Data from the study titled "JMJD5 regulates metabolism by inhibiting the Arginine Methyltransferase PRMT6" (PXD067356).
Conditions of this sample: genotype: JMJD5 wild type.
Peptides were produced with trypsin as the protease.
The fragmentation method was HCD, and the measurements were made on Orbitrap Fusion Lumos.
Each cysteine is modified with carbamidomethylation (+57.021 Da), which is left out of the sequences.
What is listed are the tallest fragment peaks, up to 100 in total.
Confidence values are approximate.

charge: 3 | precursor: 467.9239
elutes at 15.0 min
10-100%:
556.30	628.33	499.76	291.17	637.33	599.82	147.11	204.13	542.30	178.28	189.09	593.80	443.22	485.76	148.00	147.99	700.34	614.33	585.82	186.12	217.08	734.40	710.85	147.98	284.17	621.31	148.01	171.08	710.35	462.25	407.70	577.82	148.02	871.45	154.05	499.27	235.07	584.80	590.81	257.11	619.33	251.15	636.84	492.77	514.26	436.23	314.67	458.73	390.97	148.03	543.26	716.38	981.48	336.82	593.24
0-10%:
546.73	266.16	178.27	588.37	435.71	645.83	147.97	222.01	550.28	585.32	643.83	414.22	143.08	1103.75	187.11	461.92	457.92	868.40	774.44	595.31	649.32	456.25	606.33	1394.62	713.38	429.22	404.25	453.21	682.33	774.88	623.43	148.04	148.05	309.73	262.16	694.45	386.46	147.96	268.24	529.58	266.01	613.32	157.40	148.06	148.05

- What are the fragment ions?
  147.11 is y1, 204.13 is y2, 291.17 is y3, 404.25 is y4, 588.37 is y6, 774.44 is y8, 628.33 is b5, 314.67 is b5++, 407.70 is b7++, 443.22 is b8++, 499.76 is b9++, 556.30 is b10++, 599.82 is b11++, 186.12 is y2-H2O, 187.11 is y2-NH3, 614.33 is y12-H2O++, 868.40 is b8-NH3, 590.81 is b11-H2O++, 619.33 is b12-H2O++, 461.92 is precursor-H2O+++, 462.25 is precursor-NH3+++

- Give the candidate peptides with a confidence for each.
  RNNSRGEAIISGK
Est. probability: 99%
Looks chimeric with: SESDIHLAEHHK (3+), giving 217.08 is b2, 284.17 is y2, 550.28 is y4, 621.31 is y5, 734.40 is y6, 871.45 is y7